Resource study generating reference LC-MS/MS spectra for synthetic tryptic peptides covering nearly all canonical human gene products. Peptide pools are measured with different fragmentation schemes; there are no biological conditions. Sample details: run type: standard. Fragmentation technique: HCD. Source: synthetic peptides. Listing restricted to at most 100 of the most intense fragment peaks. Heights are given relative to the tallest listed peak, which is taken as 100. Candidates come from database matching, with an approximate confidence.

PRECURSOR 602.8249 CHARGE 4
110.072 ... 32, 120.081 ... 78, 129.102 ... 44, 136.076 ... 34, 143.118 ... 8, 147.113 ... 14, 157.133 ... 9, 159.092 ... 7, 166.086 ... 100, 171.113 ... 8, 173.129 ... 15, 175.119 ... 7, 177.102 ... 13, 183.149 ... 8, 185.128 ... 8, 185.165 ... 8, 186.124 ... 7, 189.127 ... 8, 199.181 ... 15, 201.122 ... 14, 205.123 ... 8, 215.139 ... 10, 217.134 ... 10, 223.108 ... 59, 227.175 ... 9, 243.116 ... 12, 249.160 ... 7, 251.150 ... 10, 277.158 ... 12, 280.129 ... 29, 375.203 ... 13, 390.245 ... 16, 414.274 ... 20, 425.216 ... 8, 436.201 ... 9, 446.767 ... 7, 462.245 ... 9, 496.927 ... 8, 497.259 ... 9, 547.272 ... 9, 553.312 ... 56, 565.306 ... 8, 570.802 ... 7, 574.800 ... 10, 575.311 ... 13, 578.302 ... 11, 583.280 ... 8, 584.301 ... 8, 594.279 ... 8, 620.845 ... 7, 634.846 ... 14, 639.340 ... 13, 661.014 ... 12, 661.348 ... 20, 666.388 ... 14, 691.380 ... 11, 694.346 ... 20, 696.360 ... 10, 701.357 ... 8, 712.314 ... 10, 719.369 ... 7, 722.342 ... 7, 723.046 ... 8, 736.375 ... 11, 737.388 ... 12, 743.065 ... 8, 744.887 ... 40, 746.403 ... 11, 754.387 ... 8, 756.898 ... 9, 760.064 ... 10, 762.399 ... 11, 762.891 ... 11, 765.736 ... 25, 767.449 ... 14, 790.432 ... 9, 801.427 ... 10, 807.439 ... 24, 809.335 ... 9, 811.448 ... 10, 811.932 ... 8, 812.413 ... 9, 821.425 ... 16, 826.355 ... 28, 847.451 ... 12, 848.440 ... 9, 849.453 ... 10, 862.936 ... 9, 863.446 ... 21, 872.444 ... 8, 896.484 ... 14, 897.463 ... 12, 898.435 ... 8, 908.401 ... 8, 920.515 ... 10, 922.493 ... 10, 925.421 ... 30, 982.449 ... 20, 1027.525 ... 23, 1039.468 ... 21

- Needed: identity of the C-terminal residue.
  It is lysine (K).

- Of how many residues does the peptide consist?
  Peptide length = 20 residues.

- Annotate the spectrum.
  y(1) +K: 147.113
y(3) +SR: 390.245
y(4) +Y: 553.312
y(4)++: 277.158
y(5) +L: 666.388
y(6) +T: 767.449
y(7) +E: 896.484
y(8) +M: 1027.525
y(9)++ +L: 570.802
y(10)++ +H: 639.340
y(11)++ +N: 696.360
y(12)++ +P: 744.887
y(12)+++: 496.927
y(13)++ +L: 801.427
y(15)++ +EL: 922.493
y(16)+++ +H: 661.014
y(19)+++ +SNL: 765.736
b(2) +LS: 201.122
b(5) +NLH: 565.306
b(6) +E: 694.346
b(7) +L: 807.439
b(8) +L: 920.515
b(11)++ +PNH: 634.846
b(12)++ +L: 691.380
b(13)++ +M: 756.898
b(14)++ +E: 821.425
y(1)-H2O: 129.102
y(12)-NH3++: 736.375
y(14)-NH3++: 849.453
b(14)-H2O++: 812.413
b(15)-H2O++: 862.936
b(15)-NH3++: 863.446
a(2): 173.129
int. LPNH: 462.245
imm(H): 110.072
imm(Y): 136.076
y(12)+++ isotope: 497.259
y(16)+++ isotope: 661.348

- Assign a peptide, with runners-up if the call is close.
  #1 LSNLHELLPNHLMETLYSRK, 0.99

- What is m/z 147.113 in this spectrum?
  The signal at m/z 147.113 corresponds to y(1), namely the last residue (K), charge 1+.

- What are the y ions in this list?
  y1, y3, y4, y5, y6, y7, y8, y9, y10, y11, y12, y13, y15, y16 and y19.

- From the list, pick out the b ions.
  b2, b5, b6, b7, b8, b11, b12, b13 and b14.